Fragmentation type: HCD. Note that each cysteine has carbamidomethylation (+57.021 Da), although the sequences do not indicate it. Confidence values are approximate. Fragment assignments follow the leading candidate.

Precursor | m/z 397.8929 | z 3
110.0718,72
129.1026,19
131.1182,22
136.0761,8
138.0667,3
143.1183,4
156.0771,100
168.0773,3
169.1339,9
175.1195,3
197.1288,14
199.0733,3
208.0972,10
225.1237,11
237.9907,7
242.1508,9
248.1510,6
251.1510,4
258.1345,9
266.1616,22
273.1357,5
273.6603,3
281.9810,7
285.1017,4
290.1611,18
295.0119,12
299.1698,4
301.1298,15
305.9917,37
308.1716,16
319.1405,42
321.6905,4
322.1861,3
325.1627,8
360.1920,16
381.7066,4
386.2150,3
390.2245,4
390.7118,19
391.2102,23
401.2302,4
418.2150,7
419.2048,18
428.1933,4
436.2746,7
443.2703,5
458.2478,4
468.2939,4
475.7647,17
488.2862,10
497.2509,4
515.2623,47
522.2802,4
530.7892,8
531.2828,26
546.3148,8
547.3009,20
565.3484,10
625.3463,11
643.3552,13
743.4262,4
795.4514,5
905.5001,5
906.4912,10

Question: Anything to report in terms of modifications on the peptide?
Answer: No.

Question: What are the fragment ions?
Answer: 110.0718 [Imm-H], 136.0761 [Imm-Y], 138.0667 [y1-H2O], 156.0771 [y1], 169.1339 [int(PV-CO)], 197.1288 [int(PV)], 225.1237 [b2-NH3], 242.1508 [b2], 251.1510 [int(LH)], 258.1345 [y4(2+)], 266.1616 [int(HK)], 299.1698 [b3], 301.1298 [y2-H2O], 308.1716 [int(GLH)], 319.1405 [y2], 322.1861 [y5(2+)], 360.1920 [int(PVY)], 390.7118 [y6(2+)], 475.7647 [y8(2+)], 488.2862 [int(KPVY)], 497.2509 [y4-H2O], 515.2623 [y4], 531.2828 [y9-NH3(2+)], 643.3552 [y5]

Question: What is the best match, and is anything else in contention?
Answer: LQGLHKPVYH
Posterior probability: 0.99

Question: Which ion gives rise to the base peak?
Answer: m/z 156.0771 is due to y1, that is, the last residue (H), charge 1+.